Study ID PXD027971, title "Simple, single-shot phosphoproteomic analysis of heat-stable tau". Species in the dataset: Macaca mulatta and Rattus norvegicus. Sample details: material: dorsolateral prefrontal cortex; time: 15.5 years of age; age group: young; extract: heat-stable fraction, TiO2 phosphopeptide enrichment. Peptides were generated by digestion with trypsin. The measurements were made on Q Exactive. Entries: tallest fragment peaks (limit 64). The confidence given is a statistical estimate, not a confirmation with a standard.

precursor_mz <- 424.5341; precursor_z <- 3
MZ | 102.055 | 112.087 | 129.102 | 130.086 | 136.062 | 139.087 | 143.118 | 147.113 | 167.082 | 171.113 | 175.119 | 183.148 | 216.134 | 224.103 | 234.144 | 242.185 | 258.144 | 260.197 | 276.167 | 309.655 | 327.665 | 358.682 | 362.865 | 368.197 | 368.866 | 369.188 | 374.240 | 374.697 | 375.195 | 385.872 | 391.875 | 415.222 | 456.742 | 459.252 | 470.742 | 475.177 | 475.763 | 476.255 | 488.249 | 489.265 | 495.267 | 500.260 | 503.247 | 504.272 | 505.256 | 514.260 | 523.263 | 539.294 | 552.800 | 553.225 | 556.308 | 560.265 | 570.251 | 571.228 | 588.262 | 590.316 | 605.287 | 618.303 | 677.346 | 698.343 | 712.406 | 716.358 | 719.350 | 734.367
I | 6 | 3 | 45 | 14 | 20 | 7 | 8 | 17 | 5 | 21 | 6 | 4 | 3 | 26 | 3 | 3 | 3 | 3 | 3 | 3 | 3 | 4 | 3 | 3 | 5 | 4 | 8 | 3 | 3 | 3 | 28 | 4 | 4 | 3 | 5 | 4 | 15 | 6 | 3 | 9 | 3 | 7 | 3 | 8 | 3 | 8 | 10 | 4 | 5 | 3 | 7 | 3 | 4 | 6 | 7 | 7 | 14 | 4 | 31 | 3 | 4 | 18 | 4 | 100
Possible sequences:
  S[Phospho]PGTHRPPGASK (very high)
Error: -1.2 ppm
Matched intensity: 36%
Bonds covered: 8 of 11
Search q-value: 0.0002
Order not shown by the fragments: T4-H5, P8-A10
Annotation: immonium R-NH3 112.087, y1-H2O 129.102, y1-NH3 130.086, y1 147.113, b2-H3PO4 167.082, y2-H2O 216.134, b3-H3PO4 224.103, y2 234.144, b6-H3PO4++ 309.655, y11+++ 368.866, prec-H3PO4+++ 391.875, y5 459.252, b10-H3PO4++ 470.742, y9++ 475.763, y10-H2O++ 495.267, y10++ 504.272, b11-H3PO4++ 514.260, y11++ 552.800, y6 556.308, b6-H3PO4 618.303, y7 712.406